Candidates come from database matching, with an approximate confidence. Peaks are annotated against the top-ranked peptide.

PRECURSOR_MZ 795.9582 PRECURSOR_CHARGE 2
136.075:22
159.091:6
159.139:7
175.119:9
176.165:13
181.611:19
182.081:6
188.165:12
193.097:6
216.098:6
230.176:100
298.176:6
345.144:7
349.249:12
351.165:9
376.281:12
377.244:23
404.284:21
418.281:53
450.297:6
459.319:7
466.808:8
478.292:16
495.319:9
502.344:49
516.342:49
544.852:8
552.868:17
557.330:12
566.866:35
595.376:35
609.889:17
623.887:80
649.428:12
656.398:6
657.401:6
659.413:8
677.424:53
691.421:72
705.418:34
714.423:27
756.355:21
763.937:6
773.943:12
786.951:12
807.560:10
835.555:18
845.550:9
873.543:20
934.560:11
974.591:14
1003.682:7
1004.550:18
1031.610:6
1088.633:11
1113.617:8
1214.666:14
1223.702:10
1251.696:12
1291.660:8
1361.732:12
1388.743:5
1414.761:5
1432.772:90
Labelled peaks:
* 182.081 = y1
* 345.144 = y2
* 756.355 = y7
* 1113.617 = y8
* 1214.666 = y9
* 377.244 = b1
* 478.292 = b2
* 835.555 = b3
* 516.342 = b5²⁺
* 566.866 = b6²⁺
* 595.376 = b7²⁺
* 623.887 = b8²⁺
* 705.418 = b9²⁺
* 349.249 = a1
* 450.297 = a2
* 807.560 = a3
* 786.951 = parent-H2O²⁺
* 216.098 = internal TGG
* 136.075 = imm(Y)
Potential peptides:
1. [+229.1629]-FTK[+229.1629]PVTGGYY [very strong, 99%]
Precursor mass error: +10.0 ppm
Backbone bonds with an ion: 8 of 9
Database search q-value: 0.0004
Specificity: one end was not made by the enzyme
Residues the ladder does not order: P4-V5

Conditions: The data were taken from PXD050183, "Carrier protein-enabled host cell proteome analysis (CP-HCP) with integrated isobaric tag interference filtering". Organism: Escherichia coli. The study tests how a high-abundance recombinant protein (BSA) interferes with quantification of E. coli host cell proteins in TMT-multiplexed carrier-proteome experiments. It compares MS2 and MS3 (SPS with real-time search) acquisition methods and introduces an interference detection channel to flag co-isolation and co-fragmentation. Sample details: strain: DH5-alpha; material: cell lysate digest; medium: LB broth. The digest was prepared with trypsin. The spectra come from Orbitrap Fusion, and fragmentation was by HCD.